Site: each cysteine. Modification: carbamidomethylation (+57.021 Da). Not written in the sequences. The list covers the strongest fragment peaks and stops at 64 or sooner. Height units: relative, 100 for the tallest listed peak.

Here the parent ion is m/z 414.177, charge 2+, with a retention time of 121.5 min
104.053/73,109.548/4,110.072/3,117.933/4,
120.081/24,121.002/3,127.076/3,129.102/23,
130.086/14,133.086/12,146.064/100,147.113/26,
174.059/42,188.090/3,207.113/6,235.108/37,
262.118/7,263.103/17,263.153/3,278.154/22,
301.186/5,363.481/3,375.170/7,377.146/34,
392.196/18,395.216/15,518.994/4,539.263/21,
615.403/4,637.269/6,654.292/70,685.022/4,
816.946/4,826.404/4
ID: (ac)-MDFNMK
Chance of being right: 0.99
Backbone bonds with an ion: 5 of 5 | Protein's organism: Homo sapiens
Assigned peaks:
a1: 146.064
imm M: 104.053
y5: 654.292
b1: 174.059
int DF-CO: 235.108
int DFN: 377.146
y1: 147.113
imm F: 120.081
y1-H2O: 129.102
y2: 278.154
y4: 539.263
y3: 392.196
int DF: 263.103
y1-NH3: 130.086
int FN: 262.118
y3-NH3: 375.170
y5-NH3: 637.269

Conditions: The material is from Homo sapiens. Sample conditions: material: colorectal tissue, microdissected cells (FFPE); clinical group: cancer. The digestion used trypsin. The method of fragmentation was HCD.